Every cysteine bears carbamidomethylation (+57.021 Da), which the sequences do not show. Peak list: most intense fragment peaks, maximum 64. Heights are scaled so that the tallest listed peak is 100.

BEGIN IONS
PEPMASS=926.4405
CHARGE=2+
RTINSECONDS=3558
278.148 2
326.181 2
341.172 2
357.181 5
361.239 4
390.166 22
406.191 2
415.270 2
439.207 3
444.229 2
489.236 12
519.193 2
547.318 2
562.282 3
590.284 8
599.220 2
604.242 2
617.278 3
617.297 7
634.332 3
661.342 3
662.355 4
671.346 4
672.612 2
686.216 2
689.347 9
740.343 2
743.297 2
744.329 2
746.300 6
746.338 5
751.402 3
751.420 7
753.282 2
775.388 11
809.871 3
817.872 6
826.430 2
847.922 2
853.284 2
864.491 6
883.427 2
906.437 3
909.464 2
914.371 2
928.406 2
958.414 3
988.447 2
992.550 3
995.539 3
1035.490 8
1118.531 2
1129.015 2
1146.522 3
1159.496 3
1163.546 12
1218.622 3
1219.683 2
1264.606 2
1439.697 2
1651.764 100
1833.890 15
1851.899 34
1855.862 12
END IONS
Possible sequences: {"SLPYEVQEMNNDATLK": 0.99}
Mods: none
Precursor error: -3.0 ppm
Intensity explained: 55%
Protein match: Carboxyl-terminal processing protease (SAMN05444388_101511, A0A1M5GQG6)
Protein positions: 664-679
Protein's organism: Flavobacterium johnsoniae
Observed mass: 1850.866 Da
Ions assigned: 361.239 [y3], 390.166 [internal PYE], 489.236 [internal PYEV], 547.318 [y5], 590.284 [b5], 617.297 [internal PYEVQ], 661.342 [y6], 671.346 [b6-18], 689.347 [b6], 746.338 [internal PYEVQE], 775.388 [y7], 817.872 [y14-17^2], 906.437 [y8], 1035.490 [y9], 1146.522 [y10-17], 1163.546 [y10], 1651.764 [y14]

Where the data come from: Source species: Flavobacterium johnsoniae. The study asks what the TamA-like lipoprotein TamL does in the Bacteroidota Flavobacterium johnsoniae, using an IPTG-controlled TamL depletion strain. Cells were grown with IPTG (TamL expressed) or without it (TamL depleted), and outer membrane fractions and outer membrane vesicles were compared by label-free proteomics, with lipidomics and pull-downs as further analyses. Conditions of this sample: medium: CYE medium. Proteins were proteolysed with trypsin. The mass spectrometer used for acquisition was timsTOF Pro.